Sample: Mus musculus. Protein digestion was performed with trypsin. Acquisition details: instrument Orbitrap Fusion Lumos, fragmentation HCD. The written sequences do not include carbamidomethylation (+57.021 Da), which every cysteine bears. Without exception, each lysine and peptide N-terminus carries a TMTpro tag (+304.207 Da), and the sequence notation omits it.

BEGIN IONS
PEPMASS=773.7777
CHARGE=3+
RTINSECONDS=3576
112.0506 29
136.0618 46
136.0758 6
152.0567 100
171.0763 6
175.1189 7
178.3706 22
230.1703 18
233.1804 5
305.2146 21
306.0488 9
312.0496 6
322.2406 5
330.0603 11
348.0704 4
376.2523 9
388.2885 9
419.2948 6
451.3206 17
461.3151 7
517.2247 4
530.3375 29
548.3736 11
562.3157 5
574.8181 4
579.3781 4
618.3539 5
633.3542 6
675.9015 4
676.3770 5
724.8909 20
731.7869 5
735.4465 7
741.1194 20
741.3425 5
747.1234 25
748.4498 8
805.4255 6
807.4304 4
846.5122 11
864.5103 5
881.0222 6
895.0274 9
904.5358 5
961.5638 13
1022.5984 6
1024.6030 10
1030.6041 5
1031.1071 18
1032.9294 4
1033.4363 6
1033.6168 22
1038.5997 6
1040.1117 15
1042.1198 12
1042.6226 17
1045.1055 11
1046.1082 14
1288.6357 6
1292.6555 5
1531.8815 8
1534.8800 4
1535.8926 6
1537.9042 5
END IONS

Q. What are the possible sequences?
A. RS[Phospho]PVPARPLPPTSQK, 99%

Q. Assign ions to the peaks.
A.
305.2146: whole tag
451.3206: y1
461.3151: b1
530.3375: b2-H3PO4
574.8181: b7^2
579.3781: y2
741.1194: precursor-H3PO4^3
748.4498: y11^2
846.5122: y13^2
864.5103: y5
881.0222: y14-H3PO4^2
961.5638: y6

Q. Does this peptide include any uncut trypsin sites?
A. 1, on the C-terminal side of R1.